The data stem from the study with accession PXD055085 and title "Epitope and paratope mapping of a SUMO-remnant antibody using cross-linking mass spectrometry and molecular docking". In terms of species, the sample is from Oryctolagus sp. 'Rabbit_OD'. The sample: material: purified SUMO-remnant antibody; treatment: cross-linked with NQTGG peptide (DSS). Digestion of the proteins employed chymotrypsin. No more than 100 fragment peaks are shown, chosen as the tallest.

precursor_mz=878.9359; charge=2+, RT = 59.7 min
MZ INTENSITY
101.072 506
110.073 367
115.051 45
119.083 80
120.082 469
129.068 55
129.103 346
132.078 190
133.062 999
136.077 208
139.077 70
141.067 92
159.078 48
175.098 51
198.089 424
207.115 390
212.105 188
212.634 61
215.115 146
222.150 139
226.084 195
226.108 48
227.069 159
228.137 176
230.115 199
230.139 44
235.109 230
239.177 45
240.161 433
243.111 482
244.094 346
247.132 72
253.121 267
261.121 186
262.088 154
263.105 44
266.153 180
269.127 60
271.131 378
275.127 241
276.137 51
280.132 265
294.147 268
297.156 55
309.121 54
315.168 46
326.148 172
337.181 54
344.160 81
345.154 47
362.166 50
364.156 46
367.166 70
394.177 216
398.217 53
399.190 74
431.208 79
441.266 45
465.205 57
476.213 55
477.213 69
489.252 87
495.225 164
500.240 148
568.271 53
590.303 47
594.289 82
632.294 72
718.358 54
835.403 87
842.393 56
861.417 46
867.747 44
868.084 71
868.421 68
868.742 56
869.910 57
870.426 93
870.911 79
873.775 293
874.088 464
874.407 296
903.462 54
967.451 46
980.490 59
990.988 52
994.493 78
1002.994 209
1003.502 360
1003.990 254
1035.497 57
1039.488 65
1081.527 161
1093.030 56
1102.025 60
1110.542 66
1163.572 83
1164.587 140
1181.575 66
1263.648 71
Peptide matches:
- TC[+57.0215]KVTQGTTSVVQSFN [firm]
Molecular formula: C73H121N21O27S
Mass error: +6.3 ppm
Bonds covered: 9 of 15
Neutral mass: 1755.857 Da
Peptide ends: one end was not made by the enzyme
Order not shown by the fragments: T1-C2, K3-V4, G7-V11
Peak annotations: 101.072 Q immonium, 115.051 y1-H2O, 120.082 F immonium, 133.062 y1, 262.088 b2, 263.105 y2-NH3, 280.132 y2, 367.166 y3, 477.213 y4-H2O, 489.252 b4, 495.225 y4, 590.303 b5, 594.289 y5, 718.358 b6, 870.426 parent-NH3++, 1163.572 b11